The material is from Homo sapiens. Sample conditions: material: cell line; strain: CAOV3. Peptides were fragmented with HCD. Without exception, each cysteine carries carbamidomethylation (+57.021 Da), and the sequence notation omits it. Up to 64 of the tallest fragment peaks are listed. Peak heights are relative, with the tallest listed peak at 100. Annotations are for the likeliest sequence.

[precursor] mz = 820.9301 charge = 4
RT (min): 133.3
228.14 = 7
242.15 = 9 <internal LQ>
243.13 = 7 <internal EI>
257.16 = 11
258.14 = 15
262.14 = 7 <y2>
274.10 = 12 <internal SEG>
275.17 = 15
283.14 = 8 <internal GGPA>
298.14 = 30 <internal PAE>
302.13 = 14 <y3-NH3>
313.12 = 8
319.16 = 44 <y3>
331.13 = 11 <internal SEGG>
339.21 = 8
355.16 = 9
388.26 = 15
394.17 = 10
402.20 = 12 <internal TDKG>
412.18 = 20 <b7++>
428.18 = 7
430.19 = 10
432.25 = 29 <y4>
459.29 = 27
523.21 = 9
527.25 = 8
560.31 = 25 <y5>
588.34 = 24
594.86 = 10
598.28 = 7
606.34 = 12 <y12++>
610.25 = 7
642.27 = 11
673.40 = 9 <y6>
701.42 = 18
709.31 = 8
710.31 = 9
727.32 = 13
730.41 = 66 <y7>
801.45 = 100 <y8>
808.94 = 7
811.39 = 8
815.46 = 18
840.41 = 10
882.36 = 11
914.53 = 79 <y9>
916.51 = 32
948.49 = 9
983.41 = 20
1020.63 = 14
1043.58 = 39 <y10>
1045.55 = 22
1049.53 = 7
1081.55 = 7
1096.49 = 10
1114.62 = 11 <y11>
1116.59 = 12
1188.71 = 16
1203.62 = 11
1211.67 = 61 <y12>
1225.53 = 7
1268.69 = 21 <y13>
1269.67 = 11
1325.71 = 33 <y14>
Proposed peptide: FSEDKTDKGIYVTRVSEGGPAEIAGLQIGDK [probable]
Formula: C143H230N38O50 | Share of listed intensity explained: 57% | Protein match: Tax1-binding protein 3 (TAX1BP3, O14907) | Protein positions: 46-76 | Protein's organism: Homo sapiens | Order taken from the database: F1-D7, K8-E17, D30-K31